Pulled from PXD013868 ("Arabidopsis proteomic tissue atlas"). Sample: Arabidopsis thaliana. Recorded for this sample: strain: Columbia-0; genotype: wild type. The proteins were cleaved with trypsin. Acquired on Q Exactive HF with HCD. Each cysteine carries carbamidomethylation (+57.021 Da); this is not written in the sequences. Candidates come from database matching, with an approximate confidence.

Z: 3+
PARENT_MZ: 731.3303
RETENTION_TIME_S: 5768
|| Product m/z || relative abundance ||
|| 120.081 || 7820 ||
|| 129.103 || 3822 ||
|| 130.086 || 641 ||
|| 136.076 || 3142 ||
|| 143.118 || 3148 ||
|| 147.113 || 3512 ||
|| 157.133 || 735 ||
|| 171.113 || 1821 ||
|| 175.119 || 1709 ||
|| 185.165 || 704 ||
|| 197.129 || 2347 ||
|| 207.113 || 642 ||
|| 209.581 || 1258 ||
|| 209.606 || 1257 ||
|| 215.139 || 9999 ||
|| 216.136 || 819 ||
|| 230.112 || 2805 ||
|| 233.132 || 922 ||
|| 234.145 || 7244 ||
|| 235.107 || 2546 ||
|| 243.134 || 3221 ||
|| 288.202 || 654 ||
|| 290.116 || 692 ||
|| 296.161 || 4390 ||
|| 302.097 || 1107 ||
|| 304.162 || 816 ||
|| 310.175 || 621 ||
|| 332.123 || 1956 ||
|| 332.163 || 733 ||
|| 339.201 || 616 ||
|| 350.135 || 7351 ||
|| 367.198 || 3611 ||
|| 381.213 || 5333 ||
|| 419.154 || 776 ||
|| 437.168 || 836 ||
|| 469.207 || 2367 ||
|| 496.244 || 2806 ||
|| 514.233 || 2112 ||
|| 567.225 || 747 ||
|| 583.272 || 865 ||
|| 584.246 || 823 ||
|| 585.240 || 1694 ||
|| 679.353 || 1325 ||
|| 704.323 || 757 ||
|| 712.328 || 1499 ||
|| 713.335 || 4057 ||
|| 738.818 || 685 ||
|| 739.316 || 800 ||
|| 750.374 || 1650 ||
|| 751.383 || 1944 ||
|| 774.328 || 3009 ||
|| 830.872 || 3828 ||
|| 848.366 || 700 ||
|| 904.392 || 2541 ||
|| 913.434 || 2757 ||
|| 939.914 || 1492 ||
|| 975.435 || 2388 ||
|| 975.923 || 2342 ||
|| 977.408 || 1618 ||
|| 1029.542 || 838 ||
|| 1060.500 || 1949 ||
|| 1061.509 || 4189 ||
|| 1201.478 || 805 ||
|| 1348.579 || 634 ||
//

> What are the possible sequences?
1. EIAAM[+15.9949]LAQFSHESGSFCYK | 0.99

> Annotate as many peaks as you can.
{"imm F": 120.081, "y_1-H2O": 129.103, "y_1-NH3": 130.086, "imm Y": 136.076, "y_1": 147.113, "int(FS-CO)": 207.113, "a_2": 215.139, "int(FS)": 235.107, "b_2": 243.134, "int(AAM[+15.9949])": 290.116, "b_3-H2O": 296.161, "y_2": 310.175, "int(AM[+15.9949]L)": 332.163, "b_4-H2O": 367.198, "b_5-H2O": 514.233, "y_12++": 738.818, "y_12++ isotope": 739.316, "y_13++": 774.328, "y_14++": 830.872, "y_7": 848.366, "y_15++": 904.392, "y_16++": 939.914, "y_17++": 975.435, "y_8": 977.408, "b_10-H2O": 1060.500, "b_10-NH3": 1061.509, "y_10": 1201.478, "y_11": 1348.579}

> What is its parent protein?
Endochitinase At2g43610 (At2g43610, O22842), residues 137 to 155 (not unique: other genes encoding it, 4).

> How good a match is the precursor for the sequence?
Calculated m/z: 731.3311; error: -1.1 ppm.

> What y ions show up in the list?
y1, y2, y7, y8, y10, y11, y12, y13, y14, y15, y16 and y17.

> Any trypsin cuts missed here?
Zero missed sites.